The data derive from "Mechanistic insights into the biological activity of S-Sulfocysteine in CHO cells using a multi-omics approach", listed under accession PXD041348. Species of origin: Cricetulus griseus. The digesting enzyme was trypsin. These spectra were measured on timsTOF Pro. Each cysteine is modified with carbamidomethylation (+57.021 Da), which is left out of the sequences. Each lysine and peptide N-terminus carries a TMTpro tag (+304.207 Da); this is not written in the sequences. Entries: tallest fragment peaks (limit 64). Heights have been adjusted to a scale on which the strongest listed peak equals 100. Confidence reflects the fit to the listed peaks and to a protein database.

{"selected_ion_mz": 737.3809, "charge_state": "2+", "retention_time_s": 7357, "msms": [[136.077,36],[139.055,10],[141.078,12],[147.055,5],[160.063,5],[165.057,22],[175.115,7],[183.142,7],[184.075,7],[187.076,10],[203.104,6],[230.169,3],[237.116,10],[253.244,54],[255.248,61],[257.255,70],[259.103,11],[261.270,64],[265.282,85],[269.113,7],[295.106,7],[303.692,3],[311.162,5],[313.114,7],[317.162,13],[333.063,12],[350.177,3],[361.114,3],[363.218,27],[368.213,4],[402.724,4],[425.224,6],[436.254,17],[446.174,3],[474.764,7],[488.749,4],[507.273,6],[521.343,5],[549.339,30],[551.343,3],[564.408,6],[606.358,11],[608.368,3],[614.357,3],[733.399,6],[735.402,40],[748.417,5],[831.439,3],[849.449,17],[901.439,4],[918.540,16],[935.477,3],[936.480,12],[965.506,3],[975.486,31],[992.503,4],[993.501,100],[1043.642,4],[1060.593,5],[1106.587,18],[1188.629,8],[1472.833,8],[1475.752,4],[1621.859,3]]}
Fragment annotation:
m/z 136.08: immonium Y
m/z 259.10: internal NSG
m/z 269.11: y2
m/z 436.25: b1
m/z 521.34: a2
m/z 549.34: b2
m/z 606.36: b3
m/z 735.40: b4
m/z 831.44: b5-H2O
m/z 849.45: b5
m/z 936.48: b6
m/z 965.51: a7
m/z 975.49: b7-H2O
m/z 993.50: b7
m/z 1106.59: b8
m/z 1188.63: b9-NH3
Best match: MIGENSGLVSY 0.99
Modifications: only the fixed ones
Calculated monoisotopic mass: 1472.7506 Da
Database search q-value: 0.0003
Measured neutral mass: 1472.747 Da
Peptide ends: one end was not made by the enzyme
Order not shown by the fragments: S10-Y11